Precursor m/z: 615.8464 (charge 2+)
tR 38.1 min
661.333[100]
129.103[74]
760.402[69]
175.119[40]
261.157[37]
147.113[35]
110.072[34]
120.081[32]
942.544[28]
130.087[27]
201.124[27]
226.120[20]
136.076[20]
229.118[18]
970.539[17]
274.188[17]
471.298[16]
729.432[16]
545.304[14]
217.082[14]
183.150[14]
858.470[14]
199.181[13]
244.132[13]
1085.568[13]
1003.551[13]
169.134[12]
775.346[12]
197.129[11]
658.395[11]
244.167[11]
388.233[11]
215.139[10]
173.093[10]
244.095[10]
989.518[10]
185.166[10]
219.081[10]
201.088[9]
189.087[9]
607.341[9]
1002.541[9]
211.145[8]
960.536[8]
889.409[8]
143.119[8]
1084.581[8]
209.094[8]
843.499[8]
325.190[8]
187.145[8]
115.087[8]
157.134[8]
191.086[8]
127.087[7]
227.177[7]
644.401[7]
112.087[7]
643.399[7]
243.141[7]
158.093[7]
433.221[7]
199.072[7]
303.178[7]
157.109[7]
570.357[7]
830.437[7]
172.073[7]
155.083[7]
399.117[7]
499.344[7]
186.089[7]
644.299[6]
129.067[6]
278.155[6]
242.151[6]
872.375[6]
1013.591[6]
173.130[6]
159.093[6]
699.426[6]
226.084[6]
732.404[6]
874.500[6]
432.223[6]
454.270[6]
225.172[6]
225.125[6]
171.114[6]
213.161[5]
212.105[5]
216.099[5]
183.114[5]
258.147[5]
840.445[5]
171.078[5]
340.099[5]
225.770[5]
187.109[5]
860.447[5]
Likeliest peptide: RFELDVPLNK
Posterior probability: 0.99
Elemental formula: C56H91N15O16 | Calculated mass: 1229.6768 Da | Mass error: +1.2 ppm | Matched intensity: 40% | Neutral mass: 1229.678 Da | Stretches of unproven order: R1-E3, L4-D5, P7-L8
Fragment ions: 147.11 [y1]; 261.16 [y2]; 471.30 [y4]; 570.36 [y5]; 433.22 [b3]; 661.33 [b5]; 760.40 [b6]; 970.54 [b8]; 1084.58 [b9]; 129.10 [y1-H2O]; 130.09 [y1-NH3]; 244.13 [y2-NH3]; 454.27 [y4-NH3]; 732.40 [a6]; 942.54 [a8]; 607.34 [parent-NH3^2]; 325.19 [int. PLN]; 112.09 [imm R-NH3]; 120.08 [imm F]

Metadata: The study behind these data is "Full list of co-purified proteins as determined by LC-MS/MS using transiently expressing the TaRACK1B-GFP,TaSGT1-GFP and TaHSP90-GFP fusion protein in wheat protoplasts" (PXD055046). The sample was obtained from Triticum aestivum. Sample conditions: material: protoplasts; genotype: transient expression of TaSGT1-GFP; treatment: bait TaSGT1-GFP; time: 16 h after transfection; extract: immunoprecipitation eluate. Digestion was done with trypsin. For these spectra the fragmentation method was HCD.